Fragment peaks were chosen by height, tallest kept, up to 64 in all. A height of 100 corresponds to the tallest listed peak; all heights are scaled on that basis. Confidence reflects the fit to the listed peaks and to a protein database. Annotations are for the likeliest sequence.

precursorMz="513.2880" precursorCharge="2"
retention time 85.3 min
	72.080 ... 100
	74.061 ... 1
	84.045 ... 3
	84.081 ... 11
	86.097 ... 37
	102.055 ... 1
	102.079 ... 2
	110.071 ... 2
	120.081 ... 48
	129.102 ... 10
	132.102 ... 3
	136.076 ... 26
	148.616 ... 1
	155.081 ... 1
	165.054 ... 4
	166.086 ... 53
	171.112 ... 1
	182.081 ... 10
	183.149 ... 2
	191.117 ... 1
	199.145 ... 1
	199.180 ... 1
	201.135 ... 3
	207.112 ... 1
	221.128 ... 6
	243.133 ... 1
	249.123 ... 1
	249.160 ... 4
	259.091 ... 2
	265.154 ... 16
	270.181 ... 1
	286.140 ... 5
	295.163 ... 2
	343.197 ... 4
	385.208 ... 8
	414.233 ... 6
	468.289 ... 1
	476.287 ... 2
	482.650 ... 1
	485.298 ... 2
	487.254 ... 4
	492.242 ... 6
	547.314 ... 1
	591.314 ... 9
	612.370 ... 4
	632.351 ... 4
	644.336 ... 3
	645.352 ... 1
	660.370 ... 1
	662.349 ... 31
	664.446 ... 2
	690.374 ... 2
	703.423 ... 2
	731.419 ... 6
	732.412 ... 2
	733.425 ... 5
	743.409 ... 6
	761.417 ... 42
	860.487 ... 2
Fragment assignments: 72.080 [Imm-V] | 74.061 [a1+] | 84.081 [Imm-K-NH3] | 120.081 [Imm-F] | 166.086 [y1+] | 171.112 [internal VA] | 199.145 [internal VV] | 221.128 [a2+] | 249.123 [b2+] | 265.154 [y2+] | 270.181 [internal VAV] | 286.140 [internal DVA] | 343.197 [internal KDV] | 385.208 [internal DVAV] | 414.233 [internal KDVA] | 492.242 [b4+] | 591.314 [b5+] | 644.336 [b6-H2O+] | 662.349 [b6+] | 733.425 [a7+] | 743.409 [b7-H2O+] | 761.417 [b7+] | 860.487 [b8+]
Best candidate: TFKDVAVVF (confidence 99%)
Mods: none
Elemental formula: C50H76N10O13
Monoisotopic mass: 1024.5593 Da
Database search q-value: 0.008
Residues whose order the peaks leave open: T1-F2, K3-D4

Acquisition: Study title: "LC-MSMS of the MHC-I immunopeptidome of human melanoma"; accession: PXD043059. The sample is from Homo sapiens. Recorded for this sample: extract: MHC class I immunoprecipitated peptides. No protease was used to prepare these peptides. The instrument was orbitrap.